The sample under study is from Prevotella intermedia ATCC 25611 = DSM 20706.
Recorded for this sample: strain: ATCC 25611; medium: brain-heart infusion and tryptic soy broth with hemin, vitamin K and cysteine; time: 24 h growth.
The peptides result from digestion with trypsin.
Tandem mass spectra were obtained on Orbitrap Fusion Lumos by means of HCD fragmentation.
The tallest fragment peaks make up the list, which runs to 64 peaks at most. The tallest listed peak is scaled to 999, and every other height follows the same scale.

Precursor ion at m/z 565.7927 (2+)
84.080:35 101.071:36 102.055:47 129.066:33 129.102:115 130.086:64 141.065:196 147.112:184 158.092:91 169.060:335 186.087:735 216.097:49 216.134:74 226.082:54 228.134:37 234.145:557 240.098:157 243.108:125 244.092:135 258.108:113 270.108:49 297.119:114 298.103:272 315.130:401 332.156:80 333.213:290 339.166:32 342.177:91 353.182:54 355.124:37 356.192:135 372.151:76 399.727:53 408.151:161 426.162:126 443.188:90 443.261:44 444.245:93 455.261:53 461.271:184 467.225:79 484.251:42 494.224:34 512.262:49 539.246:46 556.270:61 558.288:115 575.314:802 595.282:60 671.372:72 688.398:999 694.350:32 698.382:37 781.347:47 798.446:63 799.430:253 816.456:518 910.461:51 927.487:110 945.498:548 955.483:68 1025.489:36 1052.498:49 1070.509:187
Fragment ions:
m/z 688.398: y6
m/z 575.314: y5
m/z 186.087: b2
m/z 234.145: y2
m/z 945.498: y8
m/z 816.456: y7
m/z 315.130: b3
m/z 169.060: b2-NH3
m/z 333.213: y3
m/z 298.103: b3-NH3
m/z 799.430: y7-NH3
m/z 147.112: y1
m/z 461.271: y4
m/z 240.098: internal-EQ-H2O
m/z 356.192: internal-QLN
m/z 244.092: internal-NE
m/z 426.162: b4-NH3
m/z 243.108: internal-NQ
m/z 558.288: y5-NH3
m/z 129.102: y1-H2O
m/z 297.119: b3-H2O
m/z 258.108: internal-EQ
m/z 927.487: y8-H2O
m/z 444.245: y4-NH3
m/z 158.092: a2
m/z 342.177: internal-NQV
m/z 443.188: b4
m/z 372.151: internal-NEQ
m/z 216.134: y2-H2O
m/z 671.372: y6-NH3
m/z 130.086: y1-NH3
m/z 798.446: y7-H2O
m/z 556.270: b5
m/z 226.082: internal-NE-H2O
m/z 455.261: internal-LNQV
m/z 399.727: y7-H2O(2+)
m/z 216.097: internal-NE-CO
m/z 781.347: b7-NH3
m/z 102.055: imm E
m/z 539.246: b5-NH3
m/z 443.261: y4-H2O
m/z 484.251: internal-QLNQ
m/z 228.134: internal-LN
m/z 101.071: imm Q
m/z 84.080: imm K-NH3
Sequences that fit: {"ANEQLNQVSK": 0.99}
Modified residues: none
Theoretical neutral mass: 1129.5728 Da
Precursor mass error: -1.7 ppm
Explained intensity: 87%
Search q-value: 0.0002
Neutral mass: 1129.571 Da